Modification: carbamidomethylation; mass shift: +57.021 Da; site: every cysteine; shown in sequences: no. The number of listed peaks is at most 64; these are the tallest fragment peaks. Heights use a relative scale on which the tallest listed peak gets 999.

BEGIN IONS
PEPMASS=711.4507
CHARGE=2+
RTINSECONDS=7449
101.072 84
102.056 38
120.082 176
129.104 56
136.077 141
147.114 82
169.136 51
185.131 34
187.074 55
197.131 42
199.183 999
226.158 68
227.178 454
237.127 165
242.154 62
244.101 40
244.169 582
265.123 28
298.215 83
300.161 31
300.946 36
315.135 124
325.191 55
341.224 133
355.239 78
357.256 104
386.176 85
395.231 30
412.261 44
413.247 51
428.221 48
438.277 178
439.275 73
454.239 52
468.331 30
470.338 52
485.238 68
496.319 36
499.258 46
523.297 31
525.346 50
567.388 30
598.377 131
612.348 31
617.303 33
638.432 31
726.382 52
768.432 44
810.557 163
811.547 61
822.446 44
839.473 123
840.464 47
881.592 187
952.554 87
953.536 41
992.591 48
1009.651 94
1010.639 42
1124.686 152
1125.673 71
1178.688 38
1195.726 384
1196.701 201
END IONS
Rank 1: LIADQAVLQLLPK
Posterior probability: 99%
PTMs: none
Monoisotopic mass: 1420.8654 Da
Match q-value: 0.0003
Protein's organism: Homo sapiens
Observed mass: 1420.887 Da
Cleavage: one end was not made by the enzyme
Order not shown by the fragments: V7-Q9
Explained peaks: a2 (199.183), y2 (244.169), b2 (227.178), y11 (1195.726), y8 (881.592), y7 (810.557), y10 (1124.686), int(VLQ) (341.224), int(ADQ) (315.135), y3 (357.256), y9 (1009.651), b9 (952.554), Imm-Q (101.072), b3 (298.215), y1 (147.114), int(LQL) (355.239), y2-H2O (226.158), int(LQ) (242.154), y1-H2O (129.104), int(AD) (187.074), y4 (470.338), b4 (413.247), int(IADQ) (428.221), int(QAVL) (412.261), y11-NH3 (1178.688), int(IA) (185.131), b6 (612.348), int(IAD) (300.161), b5-H2O (523.297), b4-H2O (395.231)

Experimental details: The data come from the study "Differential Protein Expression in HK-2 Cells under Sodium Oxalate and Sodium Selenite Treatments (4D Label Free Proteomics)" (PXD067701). Organism of origin: Homo sapiens. Conditions of this sample: strain: HK-2; material: cells; treatment: sodium oxalate. For digestion, trypsin was used. Precursors were fragmented using HCD; instrument: Q Exactive.